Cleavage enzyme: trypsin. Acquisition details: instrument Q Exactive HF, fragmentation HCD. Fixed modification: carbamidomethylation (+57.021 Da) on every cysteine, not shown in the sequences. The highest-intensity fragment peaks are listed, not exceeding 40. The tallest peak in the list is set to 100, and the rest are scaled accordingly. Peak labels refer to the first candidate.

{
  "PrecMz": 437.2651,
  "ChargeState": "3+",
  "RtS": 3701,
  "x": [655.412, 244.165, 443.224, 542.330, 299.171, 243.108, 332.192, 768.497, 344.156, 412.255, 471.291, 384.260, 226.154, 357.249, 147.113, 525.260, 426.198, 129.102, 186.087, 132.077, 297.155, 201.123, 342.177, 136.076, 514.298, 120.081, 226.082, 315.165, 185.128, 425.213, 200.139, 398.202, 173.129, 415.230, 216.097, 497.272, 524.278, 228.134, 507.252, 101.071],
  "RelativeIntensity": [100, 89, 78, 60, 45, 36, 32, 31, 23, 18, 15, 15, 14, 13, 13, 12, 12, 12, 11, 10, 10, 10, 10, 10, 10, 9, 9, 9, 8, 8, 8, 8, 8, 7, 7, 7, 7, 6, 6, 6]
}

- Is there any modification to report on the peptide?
  None to report.

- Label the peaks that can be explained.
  {"147.11": "y1 +K", "244.17": "y2 +P", "357.25": "y3 +L", "471.29": "y4 +N", "542.33": "y5 +A", "655.41": "y6 +L", "768.50": "y7 +I", "201.12": "b2 +VT", "315.17": "b3 +N", "443.22": "b4 +Q", "129.10": "y1-H2O", "226.15": "y2-H2O", "297.16": "b3-H2O", "425.21": "b4-H2O", "426.20": "b4-NH3", "524.28": "b5-H2O", "525.26": "b5-NH3", "173.13": "a2", "415.23": "a4", "185.13": "internal-LA", "186.09": "internal-AN", "200.14": "internal-QV-CO", "216.10": "internal-TN", "228.13": "internal-QV", "243.11": "internal-NQ", "299.17": "internal-LAN", "342.18": "internal-NQV", "344.16": "internal-TNQ", "412.26": "internal-ILAN", "101.07": "imm. Q"}

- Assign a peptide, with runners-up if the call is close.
  VTNQVILANLPK, 99%

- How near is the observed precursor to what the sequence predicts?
  The theoretical m/z is 437.2661, which gives an error of -2.3 ppm.

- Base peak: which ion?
  The peak at m/z 655.412 is assigned to y6, which represents the last 6 residues (LANLPK), charge 1+.